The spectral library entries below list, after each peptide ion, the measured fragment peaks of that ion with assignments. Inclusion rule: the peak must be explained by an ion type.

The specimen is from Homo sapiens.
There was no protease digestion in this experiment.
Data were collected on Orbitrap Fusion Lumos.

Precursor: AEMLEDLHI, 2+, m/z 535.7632
173.0920 (43) a2
201.0868 (57) b2
217.1367 (13) int(ML-CO)
245.1314 (5) int(ML)
251.1497 (5) y2-H2O
269.1605 (28) y2
332.1268 (15) b3
358.1598 (2) int(LED)
366.1765 (2) int(DLH)
382.2441 (13) y3
445.2107 (3) b4
489.2012 (3) int(MLED)
495.2198 (7) int(EDLH)
497.2711 (13) y4
608.3032 (21) y5-H2O
626.3136 (54) y5
721.3883 (4) y6-H2O
739.3987 (67) y6
852.4282 (6) y7-H2O
870.4382 (100) y7
981.4713 (5) y8-H2O
999.4762 (4) y8
Est. probability: 0.99

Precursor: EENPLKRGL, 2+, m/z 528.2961
231.0970 (1) a2
241.0814 (2) b2-H2O
259.0917 (2) b2
345.2236 (2) y3
355.1240 (2) b3-H2O
373.1344 (1) b3
473.3182 (2) y4
586.4027 (1) y5
683.4552 (17) y6
780.4717 (3) y7-NH3
797.4980 (16) y7
908.5279 (1) y8-H2O
924.4891 (4) b8
926.5349 (5) y8
1055.5815 (100) p
Est. probability: 0.99

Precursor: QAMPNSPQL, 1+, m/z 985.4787
101.0708 (7) a1
104.0527 (3) immonium M
184.1073 (4) int(PN-CO)
200.1028 (12) b2
212.1027 (24) int(PN)
226.1184 (43) int(PQ)
242.1495 (4) y2-H2O
260.1599 (12) y2
281.1241 (11) int(PNS-H2O)
299.1341 (53) int(PNS)
331.1432 (27) b3
343.1413 (4) int(MPN)
357.2123 (100) y3
396.1884 (4) int(PNSP)
426.2346 (26) y4-H2O
430.1753 (10) int(MPNS)
444.2443 (21) y4
524.2468 (4) int(PNSPQ)
611.2617 (12) b6-H2O
612.2429 (9) b6-NH3
637.3317 (10) y6-H2O
638.3155 (12) y6-NH3
655.3411 (54) y6
786.3788 (5) y7
967.4664 (6) p-H2O
Est. probability: 0.99

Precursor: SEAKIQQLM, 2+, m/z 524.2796
150.0580 (25) y1
189.0865 (23) a2
200.1388 (11) int(AK)
201.0866 (7) int(EA)
217.0814 (31) b2
263.1416 (16) y2
519.2549 (14) y4
529.2963 (8) b5
657.3569 (16) b6
757.4171 (7) a7
760.4364 (7) y6
768.3878 (28) b7-NH3
785.4135 (100) b7
814.4485 (14) y7-NH3
831.4742 (32) y7
898.4994 (22) b8
Est. probability: 0.99